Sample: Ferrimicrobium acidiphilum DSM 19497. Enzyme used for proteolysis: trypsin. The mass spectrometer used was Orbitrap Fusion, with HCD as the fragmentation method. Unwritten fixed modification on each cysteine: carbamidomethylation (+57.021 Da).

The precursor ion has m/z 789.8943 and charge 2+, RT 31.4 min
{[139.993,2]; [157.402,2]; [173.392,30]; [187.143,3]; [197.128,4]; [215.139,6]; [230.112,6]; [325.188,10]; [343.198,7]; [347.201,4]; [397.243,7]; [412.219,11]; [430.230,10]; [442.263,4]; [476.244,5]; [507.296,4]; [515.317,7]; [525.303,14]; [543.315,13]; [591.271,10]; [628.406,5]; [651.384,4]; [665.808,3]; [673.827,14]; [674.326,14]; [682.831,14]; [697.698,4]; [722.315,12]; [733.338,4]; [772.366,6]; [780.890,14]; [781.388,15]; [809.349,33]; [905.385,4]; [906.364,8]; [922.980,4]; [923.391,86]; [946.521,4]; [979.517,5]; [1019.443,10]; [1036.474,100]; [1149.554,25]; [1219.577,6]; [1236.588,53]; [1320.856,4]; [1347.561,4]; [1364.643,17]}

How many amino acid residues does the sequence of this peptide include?
It contains 14 residues.

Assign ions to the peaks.
- 347.201: y3
- 476.244: y4
- 591.271: y5
- 722.315: y6
- 809.349: y7
- 923.391: y8
- 1036.474: y9
- 1149.554: y10
- 1236.588: y11
- 1364.643: y12
- 682.831: y12^2+
- 215.139: b2
- 343.198: b3
- 430.230: b4
- 543.315: b5
- 905.385: y8-18
- 906.364: y8-17
- 1019.443: y9-17
- 1219.577: y11-17
- 673.827: y12-18^2+
- 197.128: b2-18
- 325.188: b3-18
- 412.219: b4-18
- 525.303: b5-18
- 187.143: a2
- 515.317: a5
- 780.890: precursor-18^2+
- 781.388: precursor-17^2+
- 230.112: int TQ
- 442.263: int QSLL
- 674.326: y12-18^2+ isotope

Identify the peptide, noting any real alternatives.
- LTQSLLNSMDEATR: 99%

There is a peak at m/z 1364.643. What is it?
The signal at m/z 1364.643 corresponds to y12, namely the last 12 residues (QSLLNSMDEATR), charge 1+.

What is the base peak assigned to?
It is y9 at m/z 1036.474: the last 9 residues (LNSMDEATR), charge 1+.

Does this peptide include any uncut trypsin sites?
None present.

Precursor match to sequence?
Calc. m/z 789.8932, error +1.3 ppm.